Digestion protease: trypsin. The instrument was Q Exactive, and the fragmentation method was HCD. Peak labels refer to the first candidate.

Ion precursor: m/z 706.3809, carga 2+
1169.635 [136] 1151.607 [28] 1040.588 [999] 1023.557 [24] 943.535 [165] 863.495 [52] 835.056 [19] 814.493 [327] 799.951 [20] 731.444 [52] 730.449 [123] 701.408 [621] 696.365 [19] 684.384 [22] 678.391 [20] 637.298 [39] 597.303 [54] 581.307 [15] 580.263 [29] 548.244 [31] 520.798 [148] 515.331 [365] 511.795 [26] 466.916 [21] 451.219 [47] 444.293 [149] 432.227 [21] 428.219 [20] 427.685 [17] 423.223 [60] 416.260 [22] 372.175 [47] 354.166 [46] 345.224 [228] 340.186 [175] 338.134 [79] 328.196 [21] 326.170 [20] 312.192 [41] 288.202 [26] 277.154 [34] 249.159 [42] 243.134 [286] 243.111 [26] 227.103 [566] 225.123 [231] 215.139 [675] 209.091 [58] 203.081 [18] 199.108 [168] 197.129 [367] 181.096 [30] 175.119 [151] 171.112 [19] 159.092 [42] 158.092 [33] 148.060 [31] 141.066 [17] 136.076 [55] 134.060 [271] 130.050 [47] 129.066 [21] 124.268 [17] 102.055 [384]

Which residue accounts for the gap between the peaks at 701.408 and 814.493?
The distance between the peaks is 113.085, which fits the residue mass of leucine or isoleucine (L/I), 113.084.

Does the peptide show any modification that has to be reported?
No, none.

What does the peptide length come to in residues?
Number of residues: 12.

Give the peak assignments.
175.119 is y1, 288.202 is y2, 345.224 is y3, 444.293 is y4, 515.331 is y5, 701.408 is y6, 814.493 is y7, 943.535 is y8, 1040.588 is y9, 520.798 is y9++, 1169.635 is y10, 243.134 is b2, 372.175 is b3, 158.092 is y1-NH3, 328.196 is y3-NH3, 684.384 is y6-NH3, 1023.557 is y9-NH3, 511.795 is y9-H2O++, 225.123 is b2-H2O, 354.166 is b3-H2O, 451.219 is b4-H2O, 580.263 is b5-H2O, 102.055 is a1, 215.139 is a2, 171.112 is int(AV), 199.108 is int(EP-CO), 209.091 is int(EP-H2O), 227.103 is int(EP), 340.186 is int(LEP), 597.303 is int(PEIWA), 159.092 is imm(W)

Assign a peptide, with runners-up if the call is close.
ELEPEIWAVGLR
Confidence in the match: 99%
Next best: none in contention

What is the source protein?
HIPL1 protein (HIPL1, Q9SSG3, Arabidopsis thaliana), residues 443 to 454 (other genes whose proteins hold it: 4).

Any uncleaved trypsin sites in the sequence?
The peptide contains none.

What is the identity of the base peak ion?
mz=1040.588; ion=y9; description=the last 9 residues (PEIWAVGLR), charge 1+